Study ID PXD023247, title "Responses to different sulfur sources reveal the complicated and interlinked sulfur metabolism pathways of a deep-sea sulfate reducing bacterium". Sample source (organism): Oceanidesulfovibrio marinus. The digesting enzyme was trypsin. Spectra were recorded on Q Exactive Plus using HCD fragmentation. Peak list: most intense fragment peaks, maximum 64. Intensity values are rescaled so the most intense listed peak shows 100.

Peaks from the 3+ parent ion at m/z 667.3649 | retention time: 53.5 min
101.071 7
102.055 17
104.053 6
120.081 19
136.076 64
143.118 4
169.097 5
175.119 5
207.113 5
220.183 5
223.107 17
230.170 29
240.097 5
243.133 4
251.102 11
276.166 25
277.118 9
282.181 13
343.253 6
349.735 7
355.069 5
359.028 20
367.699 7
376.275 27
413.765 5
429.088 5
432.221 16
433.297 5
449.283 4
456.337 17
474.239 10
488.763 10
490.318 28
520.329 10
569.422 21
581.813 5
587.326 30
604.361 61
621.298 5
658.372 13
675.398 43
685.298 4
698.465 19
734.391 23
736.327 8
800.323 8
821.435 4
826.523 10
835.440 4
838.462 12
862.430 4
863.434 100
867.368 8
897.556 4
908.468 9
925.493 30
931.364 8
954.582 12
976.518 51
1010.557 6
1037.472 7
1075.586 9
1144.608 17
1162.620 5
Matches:
#1 [TMT6plex]-EDIFELVSYANNK[TMT6plex] (0.99)
Mods: a TMT 6/10/11-plex tag on the N-terminus and a TMT 6/10/11-plex tag on K13; Elemental formula: C85[13C]8H144N18[15N]2O28; Theoretical neutral mass: 1999.0668 Da; Mass error: +3.0 ppm; Cleavages seen: 12 of 12; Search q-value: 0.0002; Source protein: Heme b synthase (ahbD, A0A6P1ZKC5); Position in protein: 116-128
Fragment annotation:
376.275 y1
490.318 y2
604.361 y3
675.398 y4
838.462 y5
925.493 y6
821.435 y12^2
474.239 b2
587.326 b3
734.391 b4
863.434 b5
976.518 b6
1075.586 b7
1162.620 b8
658.372 y4-NH3
908.468 y6-NH3
1144.608 b8-H2O
835.440 a5
223.107 internal-SY-CO
243.133 internal-EL
251.102 internal-SY
277.118 internal-FE
102.055 E immonium
120.081 F immonium
136.076 Y immonium
230.170 cleaved tag